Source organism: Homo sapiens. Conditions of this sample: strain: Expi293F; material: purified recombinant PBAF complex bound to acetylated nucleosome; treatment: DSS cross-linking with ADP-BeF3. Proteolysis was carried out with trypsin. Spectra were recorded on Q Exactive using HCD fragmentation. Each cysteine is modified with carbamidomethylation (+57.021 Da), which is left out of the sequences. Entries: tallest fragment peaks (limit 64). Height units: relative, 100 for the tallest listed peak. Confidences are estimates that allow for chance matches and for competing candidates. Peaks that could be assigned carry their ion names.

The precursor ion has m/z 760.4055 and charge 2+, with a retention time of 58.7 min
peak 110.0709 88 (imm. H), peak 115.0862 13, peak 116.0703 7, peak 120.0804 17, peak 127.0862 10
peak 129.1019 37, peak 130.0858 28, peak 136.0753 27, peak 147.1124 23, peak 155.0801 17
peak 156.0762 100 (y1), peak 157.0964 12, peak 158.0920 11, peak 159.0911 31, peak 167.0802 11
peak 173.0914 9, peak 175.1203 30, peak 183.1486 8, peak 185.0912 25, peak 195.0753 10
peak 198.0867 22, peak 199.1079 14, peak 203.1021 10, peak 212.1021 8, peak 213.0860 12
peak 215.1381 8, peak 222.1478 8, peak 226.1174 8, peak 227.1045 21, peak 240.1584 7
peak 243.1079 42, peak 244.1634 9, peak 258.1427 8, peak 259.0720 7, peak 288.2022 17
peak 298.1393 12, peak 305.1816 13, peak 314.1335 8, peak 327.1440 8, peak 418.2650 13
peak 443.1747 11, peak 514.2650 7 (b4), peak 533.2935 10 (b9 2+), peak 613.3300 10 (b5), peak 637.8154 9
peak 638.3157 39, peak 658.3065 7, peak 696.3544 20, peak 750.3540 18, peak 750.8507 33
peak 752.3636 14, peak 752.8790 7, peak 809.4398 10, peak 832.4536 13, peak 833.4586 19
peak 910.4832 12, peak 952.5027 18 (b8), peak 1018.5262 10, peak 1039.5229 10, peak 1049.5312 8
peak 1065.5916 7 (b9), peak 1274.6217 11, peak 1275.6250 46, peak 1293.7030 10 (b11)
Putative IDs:
1. VREEVPLELVEAH	0.98
Modified residues: none
Monoisotopic mass: 1518.8042 Da
Precursor mass error: -5.1 ppm
Backbone bonds with an ion: 6 of 12
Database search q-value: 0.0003
Measured neutral mass: 1518.796 Da